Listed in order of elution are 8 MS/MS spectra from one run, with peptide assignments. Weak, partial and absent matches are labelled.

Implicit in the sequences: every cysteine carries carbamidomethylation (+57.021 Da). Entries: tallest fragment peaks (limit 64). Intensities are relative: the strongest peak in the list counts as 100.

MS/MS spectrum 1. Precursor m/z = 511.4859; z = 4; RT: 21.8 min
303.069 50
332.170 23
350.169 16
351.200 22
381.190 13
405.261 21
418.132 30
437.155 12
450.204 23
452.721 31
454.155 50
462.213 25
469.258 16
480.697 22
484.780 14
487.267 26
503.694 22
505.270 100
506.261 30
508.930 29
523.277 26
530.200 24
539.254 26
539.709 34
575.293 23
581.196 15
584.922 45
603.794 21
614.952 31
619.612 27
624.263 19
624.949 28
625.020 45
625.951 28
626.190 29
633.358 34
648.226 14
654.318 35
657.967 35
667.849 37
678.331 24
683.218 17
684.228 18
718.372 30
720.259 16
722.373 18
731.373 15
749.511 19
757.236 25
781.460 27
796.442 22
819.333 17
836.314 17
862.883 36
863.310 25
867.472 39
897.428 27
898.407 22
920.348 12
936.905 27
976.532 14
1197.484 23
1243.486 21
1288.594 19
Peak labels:
505.270	y5
867.472	y8
667.849	y13++
657.967	y18+++
624.949	y17+++
530.200	b10-H2O++
351.200	y3
796.442	y7
624.263	b12++
Match: AVSY(+79.97)HASGHSVAYKPGGFK
ID confidence: low, 50%
Also possible: AVS(+79.97)YHASGHSVAYKPGGFK, very low, 35%

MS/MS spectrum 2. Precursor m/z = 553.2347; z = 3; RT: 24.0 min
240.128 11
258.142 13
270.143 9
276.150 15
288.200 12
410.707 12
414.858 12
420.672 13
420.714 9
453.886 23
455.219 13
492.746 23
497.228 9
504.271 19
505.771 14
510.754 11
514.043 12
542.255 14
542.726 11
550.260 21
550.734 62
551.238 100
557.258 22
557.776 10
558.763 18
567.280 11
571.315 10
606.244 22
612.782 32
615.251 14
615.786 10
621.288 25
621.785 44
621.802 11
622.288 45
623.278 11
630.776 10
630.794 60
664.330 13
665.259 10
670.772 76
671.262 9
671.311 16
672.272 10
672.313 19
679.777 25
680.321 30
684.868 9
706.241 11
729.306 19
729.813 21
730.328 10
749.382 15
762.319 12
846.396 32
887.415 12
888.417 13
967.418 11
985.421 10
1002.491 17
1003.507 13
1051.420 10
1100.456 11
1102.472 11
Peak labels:
670.772	y11-H2O++
550.734	y9++
630.794	y11-H3PO4++
680.321	y12-H3PO4++
621.288	y5
679.777	y11++
606.244	y10-H2O++
729.813	y12++ M+1
729.306	y12++
1002.491	y9-H3PO4
276.150	y2
749.382	y6
615.251	y10++
258.142	y2-H2O
1100.456	y9
985.421	y8-H2O
671.262	y11-NH3++
Match: EAVEEPS(+79.97)SKDVMEK
ID confidence: low, 50%
Also possible: EAVEEPSS(+79.97)KDVMEK, low, 50%

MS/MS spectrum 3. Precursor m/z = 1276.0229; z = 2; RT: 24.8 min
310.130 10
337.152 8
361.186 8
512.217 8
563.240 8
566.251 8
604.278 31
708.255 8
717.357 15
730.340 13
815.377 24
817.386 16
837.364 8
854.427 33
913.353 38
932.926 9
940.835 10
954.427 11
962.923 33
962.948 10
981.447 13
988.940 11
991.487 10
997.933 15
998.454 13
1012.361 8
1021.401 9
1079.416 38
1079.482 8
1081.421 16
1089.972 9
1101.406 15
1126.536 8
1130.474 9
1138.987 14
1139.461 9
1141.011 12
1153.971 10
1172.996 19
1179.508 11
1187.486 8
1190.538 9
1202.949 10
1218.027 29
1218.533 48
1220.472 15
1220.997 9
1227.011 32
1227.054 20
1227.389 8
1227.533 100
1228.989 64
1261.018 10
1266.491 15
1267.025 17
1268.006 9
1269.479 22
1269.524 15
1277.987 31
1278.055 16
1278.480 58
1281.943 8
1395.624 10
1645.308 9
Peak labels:
962.923	y19++
854.427	y7
604.278	y5
1227.054	p-H3PO4++
1267.025	p-H2O++
717.357	y6
997.933	y20-NH3++
954.427	y19-NH3++
991.487	y8
1089.972	y22-NH3++
361.186	y3
Match: S(+79.97)STPSSPTGTSSSDSGGHHIGWGER
ID confidence: low, 45%
Also possible: SS(+79.97)TPSSPTGTSSSDSGGHHIGWGER, very low, 10%; SSTPSS(+79.97)PTGTSSSDSGGHHIGWGER, very low, 10%; SST(+79.97)PSSPTGTSSSDSGGHHIGWGER, very low, 10%

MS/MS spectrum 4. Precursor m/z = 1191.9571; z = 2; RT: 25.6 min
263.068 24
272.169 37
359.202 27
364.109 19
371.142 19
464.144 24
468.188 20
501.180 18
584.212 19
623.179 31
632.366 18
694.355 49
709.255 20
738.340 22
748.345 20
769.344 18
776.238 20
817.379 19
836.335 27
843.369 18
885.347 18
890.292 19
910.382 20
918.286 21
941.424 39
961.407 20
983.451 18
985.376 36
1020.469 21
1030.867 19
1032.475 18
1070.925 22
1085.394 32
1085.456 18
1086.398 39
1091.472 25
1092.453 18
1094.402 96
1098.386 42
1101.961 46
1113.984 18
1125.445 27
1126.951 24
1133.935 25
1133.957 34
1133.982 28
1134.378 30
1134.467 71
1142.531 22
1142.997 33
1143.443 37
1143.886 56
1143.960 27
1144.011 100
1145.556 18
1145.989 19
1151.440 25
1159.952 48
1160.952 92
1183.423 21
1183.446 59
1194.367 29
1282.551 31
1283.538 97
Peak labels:
1183.446	p-NH3++
694.355	y6
1159.952	p-CH4SO++
941.424	y8
272.169	y2
623.179	b5
1282.551	y11
359.202	y3
1125.445	y19-H2O++
263.068	b2
738.340	y13-NH3++
890.292	b8-H3PO4
1085.456	y19-H3PO4++
Match: DM(+15.99)AECST(+79.97)PLPEDCSPTHSPR
ID confidence: low, 50%
Also possible: DM(+15.99)AECS(+79.97)TPLPEDCSPTHSPR, low, 40%

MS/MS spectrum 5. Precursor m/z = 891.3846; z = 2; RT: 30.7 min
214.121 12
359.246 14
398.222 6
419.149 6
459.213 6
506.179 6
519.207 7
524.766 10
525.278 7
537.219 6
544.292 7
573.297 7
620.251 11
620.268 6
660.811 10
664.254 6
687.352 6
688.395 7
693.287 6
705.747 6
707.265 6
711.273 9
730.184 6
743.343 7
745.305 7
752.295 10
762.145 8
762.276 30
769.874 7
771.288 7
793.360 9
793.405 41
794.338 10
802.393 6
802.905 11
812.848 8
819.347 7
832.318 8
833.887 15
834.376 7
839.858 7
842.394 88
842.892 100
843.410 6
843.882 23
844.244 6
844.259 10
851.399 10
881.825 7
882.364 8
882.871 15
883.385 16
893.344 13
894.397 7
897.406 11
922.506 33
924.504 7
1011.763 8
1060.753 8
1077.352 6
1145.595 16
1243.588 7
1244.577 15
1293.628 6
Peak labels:
842.892	p-H3PO4++ M+1
842.394	p-H3PO4++
922.506	y8
762.276	b7-H3PO4
1145.595	y11-H3PO4
882.871	p-NH3++
359.246	y3
882.364	p-H2O++
688.395	y6
1243.588	y11
573.297	y11-H3PO4++
1077.352	b9-NH3
Match: KNS(+79.97)EPGS(+79.97)PHSLEALR
ID confidence: high, 90%

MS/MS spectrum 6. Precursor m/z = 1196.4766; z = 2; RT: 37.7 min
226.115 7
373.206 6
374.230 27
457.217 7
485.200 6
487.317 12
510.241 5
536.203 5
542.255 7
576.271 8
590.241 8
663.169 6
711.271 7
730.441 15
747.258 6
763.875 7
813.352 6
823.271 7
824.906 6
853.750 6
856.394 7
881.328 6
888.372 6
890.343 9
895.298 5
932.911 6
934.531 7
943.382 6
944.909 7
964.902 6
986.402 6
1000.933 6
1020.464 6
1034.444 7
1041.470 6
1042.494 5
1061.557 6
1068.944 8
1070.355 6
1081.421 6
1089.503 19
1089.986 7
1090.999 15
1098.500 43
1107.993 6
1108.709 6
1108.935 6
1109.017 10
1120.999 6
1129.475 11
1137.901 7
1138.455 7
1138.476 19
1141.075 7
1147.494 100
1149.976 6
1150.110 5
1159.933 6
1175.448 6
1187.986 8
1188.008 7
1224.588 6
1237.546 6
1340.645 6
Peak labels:
1147.494	p-H3PO4++
374.230	y3
730.441	y7
487.317	y4
1068.944	y19-NH3++
1187.986	p-NH3++
711.271	b7-H3PO4
856.394	y15++
1061.557	y10
1224.588	y11
1070.355	b10-H3PO4
Match: T(+79.97)GSTSS(+79.97)KEDDYESDAATIVQK
ID confidence: very low, 25%
Also possible: T(+79.97)GSTS(+79.97)SKEDDYESDAATIVQK, very low, 20%; T(+79.97)GS(+79.97)TSSKEDDYESDAATIVQK, very low, 20%; T(+79.97)GST(+79.97)SSKEDDYESDAATIVQK, very low, 10%

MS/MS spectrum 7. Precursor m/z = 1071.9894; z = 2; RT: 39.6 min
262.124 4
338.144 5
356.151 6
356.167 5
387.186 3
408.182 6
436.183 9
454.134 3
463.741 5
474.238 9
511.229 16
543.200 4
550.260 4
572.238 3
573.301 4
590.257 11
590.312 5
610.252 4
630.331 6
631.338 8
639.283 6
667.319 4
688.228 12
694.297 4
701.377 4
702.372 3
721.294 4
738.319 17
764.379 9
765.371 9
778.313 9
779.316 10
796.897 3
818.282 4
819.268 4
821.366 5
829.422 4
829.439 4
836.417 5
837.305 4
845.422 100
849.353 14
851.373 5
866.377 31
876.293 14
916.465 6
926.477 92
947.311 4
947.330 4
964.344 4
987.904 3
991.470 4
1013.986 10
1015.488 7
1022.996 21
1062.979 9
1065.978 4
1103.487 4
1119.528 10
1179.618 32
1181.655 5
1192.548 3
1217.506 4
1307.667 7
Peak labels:
845.422	y21++
926.477	y12
1179.618	y15
866.377	b10-H3PO4
1022.996	p-H3PO4++
738.319	b8-H3PO4
511.229	int. PPGMGA
876.293	b9-NH3
688.228	b7-NH3
1119.528	b13-H3PO4
1062.979	p-H2O++
474.238	y6
1307.667	y17
630.331	y8
356.151	b4-H3PO4
590.312	y15++
463.741	y12++
573.301	y7
701.377	y9
1217.506	b13
947.330	b10-NH3
829.422	y11
550.260	b6-H3PO4
964.344	b10
819.268	b8-NH3
818.282	b8-H2O
796.897	y20++
454.134	b4
Match: QSGT(+79.97)PPGMGAPGVPGAAGVGGAGGR
ID confidence: low, 60%
Also possible: QS(+79.97)GTPPGMGAPGVPGAAGVGGAGGR, very low, 30%

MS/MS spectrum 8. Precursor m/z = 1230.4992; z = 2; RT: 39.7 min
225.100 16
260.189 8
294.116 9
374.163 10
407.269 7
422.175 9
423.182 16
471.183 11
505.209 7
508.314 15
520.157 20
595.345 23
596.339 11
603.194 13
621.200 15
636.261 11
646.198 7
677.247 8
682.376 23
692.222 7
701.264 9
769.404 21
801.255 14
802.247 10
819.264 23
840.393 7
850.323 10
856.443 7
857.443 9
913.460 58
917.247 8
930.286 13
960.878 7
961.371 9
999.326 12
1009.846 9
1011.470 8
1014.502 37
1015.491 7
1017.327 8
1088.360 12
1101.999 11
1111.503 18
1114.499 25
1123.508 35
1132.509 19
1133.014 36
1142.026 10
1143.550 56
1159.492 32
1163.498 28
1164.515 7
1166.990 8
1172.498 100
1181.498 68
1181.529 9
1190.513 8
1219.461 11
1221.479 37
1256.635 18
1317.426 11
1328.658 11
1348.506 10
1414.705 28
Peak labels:
1181.498	p-H3PO4++
913.460	y9
1143.550	y11
1221.479	p-H2O++
1014.502	y10
1414.705	y14
682.376	y6
595.345	y5
819.264	b7-H3PO4
769.404	y7
520.157	b4
1256.635	y12
225.100	b2
621.200	b5
508.314	y4
603.194	b5-H2O
1317.426	b11
1219.461	b11-H3PO4
1348.506	b12-H3PO4
422.175	b4-H3PO4
294.116	b3-H3PO4
917.247	b7
856.443	y8
407.269	y3
Match: HSS(+79.97)QTS(+79.97)EESAIETGSSSSTFIK
ID confidence: moderate, 65%
Also possible: HSS(+79.97)QT(+79.97)SEESAIETGSSSSTFIK, very low, 15%; HS(+79.97)SQTS(+79.97)EESAIETGSSSSTFIK, very low, 10%

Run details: Origin (species): Homo sapiens. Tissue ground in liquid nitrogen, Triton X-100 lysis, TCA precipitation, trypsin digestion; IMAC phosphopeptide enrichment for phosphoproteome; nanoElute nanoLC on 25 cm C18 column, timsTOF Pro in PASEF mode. The digest was prepared with trypsin.